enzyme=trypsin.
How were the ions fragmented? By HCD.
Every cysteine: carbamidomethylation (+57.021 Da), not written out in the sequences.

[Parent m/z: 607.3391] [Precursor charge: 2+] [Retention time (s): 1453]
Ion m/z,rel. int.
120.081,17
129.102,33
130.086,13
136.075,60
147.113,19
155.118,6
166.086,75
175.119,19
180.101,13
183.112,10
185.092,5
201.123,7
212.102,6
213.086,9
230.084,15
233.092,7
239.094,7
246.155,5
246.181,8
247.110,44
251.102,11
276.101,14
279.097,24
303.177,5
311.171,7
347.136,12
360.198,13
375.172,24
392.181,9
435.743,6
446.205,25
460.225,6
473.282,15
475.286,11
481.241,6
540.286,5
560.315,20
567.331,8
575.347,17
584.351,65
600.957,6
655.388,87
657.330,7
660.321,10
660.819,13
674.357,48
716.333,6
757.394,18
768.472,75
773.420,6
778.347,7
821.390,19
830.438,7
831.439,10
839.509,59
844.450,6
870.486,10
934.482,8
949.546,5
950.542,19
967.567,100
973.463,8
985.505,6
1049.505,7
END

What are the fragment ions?
- y1, 175.119
- y2, 303.177
- y5, 584.351
- y6, 655.388
- y7, 768.472
- y8, 839.509
- y9, 967.567
- b2, 247.110
- b3, 375.172
- b4, 446.205
- y9-NH3, 950.542
- b2-CH4SO, 183.112
- b3-CH4SO, 311.171
- int M[+15.9949]Q, 276.101
- int M[+15.9949]QA, 347.136
- int M[+15.9949]QAI, 460.225

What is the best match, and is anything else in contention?
  VM[+15.9949]QAIAPALQR (confidence 0.99)
Probable co-eluting peptide: YDLM[+15.9949]NSINAR (2+), giving y2 246.155, b2 279.097, y3 360.198, b3 392.181, y4 473.282, y5 560.315, y6 674.357, y7 821.390, y8 934.482, y9 1049.505